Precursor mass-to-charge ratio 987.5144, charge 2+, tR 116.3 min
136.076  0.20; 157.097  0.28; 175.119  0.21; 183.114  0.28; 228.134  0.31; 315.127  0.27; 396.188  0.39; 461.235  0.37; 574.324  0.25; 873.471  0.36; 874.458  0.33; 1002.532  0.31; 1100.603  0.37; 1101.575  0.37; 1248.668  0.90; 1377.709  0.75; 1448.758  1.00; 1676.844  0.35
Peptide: VGAADLAEFVQGLEIGDAAK
Assignment confidence: 90%
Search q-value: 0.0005; Residues the ladder does not order: V1-G2, A4-F9, V10-Q11, G12-E14, G16-K20
Annotated peaks: b2 at 157.097, b3 at 228.134, b5-H2O at 396.188, y5 at 461.235, y6 at 574.324, y9 at 873.471, y11 at 1100.603, b11 at 1101.575

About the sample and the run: Source species: Microbacterium sp. The sample: strain: HG3. Digestion enzyme: trypsin. For these measurements the instrument was Q Exactive HF.